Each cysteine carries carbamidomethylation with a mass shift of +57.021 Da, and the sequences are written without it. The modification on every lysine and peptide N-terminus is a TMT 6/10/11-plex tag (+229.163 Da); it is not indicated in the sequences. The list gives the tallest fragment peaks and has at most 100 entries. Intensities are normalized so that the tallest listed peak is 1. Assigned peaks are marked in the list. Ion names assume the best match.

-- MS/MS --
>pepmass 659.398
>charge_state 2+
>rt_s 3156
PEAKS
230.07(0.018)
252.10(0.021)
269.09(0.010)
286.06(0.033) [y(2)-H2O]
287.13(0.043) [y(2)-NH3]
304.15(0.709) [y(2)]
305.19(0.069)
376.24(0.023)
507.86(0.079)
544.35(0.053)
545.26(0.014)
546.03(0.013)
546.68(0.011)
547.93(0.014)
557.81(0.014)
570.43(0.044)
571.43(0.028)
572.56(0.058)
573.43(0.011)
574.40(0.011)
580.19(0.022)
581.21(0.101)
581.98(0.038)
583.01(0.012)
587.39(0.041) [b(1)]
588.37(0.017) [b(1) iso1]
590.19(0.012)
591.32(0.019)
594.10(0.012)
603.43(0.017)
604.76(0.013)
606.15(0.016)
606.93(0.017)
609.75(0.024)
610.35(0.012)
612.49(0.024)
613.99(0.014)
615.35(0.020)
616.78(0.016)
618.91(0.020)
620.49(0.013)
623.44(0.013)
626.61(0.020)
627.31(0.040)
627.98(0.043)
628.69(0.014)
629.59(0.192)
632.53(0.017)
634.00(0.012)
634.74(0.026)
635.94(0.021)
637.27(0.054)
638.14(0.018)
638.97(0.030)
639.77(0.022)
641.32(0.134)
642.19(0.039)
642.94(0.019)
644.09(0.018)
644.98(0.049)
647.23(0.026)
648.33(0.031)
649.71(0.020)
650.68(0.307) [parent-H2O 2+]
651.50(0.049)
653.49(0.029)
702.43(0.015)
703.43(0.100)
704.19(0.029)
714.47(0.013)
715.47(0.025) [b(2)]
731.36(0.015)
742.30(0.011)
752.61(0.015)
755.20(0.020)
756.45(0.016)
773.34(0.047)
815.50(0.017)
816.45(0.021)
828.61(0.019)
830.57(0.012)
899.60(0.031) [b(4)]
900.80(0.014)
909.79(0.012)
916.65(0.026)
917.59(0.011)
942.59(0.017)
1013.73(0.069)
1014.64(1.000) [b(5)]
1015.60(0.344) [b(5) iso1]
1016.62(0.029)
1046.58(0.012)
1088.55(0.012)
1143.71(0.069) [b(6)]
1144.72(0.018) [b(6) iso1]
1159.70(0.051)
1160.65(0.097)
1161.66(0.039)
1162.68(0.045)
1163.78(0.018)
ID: KQLADER - 95%
Mods: only the fixed ones | Theoretical neutral mass: 1316.7818 Da | Bonds covered: 5 of 6 | Protein's organism: Homo sapiens | Measured neutral mass: 1316.781 Da

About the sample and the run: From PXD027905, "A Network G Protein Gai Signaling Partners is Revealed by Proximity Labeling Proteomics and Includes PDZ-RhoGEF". The sample was prepared from Homo sapiens. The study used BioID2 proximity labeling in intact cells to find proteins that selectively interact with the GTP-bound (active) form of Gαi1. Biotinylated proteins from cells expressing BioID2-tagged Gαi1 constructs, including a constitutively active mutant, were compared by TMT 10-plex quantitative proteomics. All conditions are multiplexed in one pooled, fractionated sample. Peptides were produced with trypsin as the protease. The peptide ions were fragmented by CID; the mass spectrometer was Orbitrap Fusion. Low-resolution MS/MS; allow 0.5 m/z on fragment masses.